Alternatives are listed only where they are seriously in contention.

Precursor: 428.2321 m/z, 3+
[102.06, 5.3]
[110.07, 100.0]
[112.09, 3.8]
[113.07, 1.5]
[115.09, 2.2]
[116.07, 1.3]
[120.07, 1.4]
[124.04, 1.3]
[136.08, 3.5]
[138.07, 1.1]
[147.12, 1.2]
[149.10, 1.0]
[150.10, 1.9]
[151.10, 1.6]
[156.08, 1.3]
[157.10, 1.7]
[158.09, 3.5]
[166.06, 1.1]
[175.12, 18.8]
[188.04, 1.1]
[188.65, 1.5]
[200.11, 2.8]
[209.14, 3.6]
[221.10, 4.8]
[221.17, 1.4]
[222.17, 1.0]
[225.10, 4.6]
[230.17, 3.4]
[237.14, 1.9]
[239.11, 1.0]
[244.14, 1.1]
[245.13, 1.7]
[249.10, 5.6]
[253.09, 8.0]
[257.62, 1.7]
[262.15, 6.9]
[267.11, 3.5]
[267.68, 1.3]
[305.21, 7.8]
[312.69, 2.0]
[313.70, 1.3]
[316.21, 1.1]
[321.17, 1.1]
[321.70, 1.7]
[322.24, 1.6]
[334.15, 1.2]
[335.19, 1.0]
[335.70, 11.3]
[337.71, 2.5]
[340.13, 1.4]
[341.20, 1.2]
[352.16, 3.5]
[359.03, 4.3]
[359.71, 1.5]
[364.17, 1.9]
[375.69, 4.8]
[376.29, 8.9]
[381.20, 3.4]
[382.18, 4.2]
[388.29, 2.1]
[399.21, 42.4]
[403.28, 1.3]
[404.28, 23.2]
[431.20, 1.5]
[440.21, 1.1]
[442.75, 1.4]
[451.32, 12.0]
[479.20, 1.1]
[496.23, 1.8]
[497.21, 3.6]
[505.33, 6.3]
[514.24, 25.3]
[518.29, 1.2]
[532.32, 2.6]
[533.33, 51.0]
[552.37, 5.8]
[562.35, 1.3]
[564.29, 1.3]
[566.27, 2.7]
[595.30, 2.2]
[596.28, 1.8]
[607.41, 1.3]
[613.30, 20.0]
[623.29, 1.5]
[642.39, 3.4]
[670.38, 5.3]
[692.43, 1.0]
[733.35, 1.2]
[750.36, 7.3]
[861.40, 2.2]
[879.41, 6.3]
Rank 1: (tmtpro)-VEHVDHSR 99%
Precursor error: -0.4 ppm
Measured neutral mass: 1281.674 Da
Peak labels:
ion	m/z
imm. E	102.06
imm. H	110.07
imm. R-NH3	112.09
y_1-NH3	158.09
y_1	175.12
y_3++	200.11
internal-HV-CO	209.14
internal-HS	225.10
internal-HV	237.14
internal-EH-CO	239.11
y_2-H2O	244.14
y_2-NH3	245.13
internal-EH-H2O	249.10
internal-DH	253.09
y_4++	257.62
y_2	262.15
internal-EH	267.11
whole tag	305.21
b_3++	335.70
internal-DHS	340.13
internal-HVD	352.16
y_6++	375.69
a_1	376.29
y_3-H2O	381.20
y_3-NH3	382.18
y_3	399.21
b_1	404.28
y_7-H2O++	431.20
y_7++	440.21
b_5++	442.75
y_4-H2O	496.23
y_4-NH3	497.21
a_2	505.33
y_4	514.24
b_2	533.33
y_5-H2O	595.30
y_5-NH3	596.28
y_5	613.30
a_3	642.39
b_3	670.38
y_6	750.36
y_7-H2O	861.40
y_7	879.41

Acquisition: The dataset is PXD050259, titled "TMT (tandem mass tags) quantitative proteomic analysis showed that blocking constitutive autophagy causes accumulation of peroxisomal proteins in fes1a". The analysed material came from Arabidopsis thaliana. Conditions of this sample: material: seedlings; medium: MS solid medium. Digestion of the proteins employed trypsin. Instrument: Q Exactive HF (fragmentation by HCD).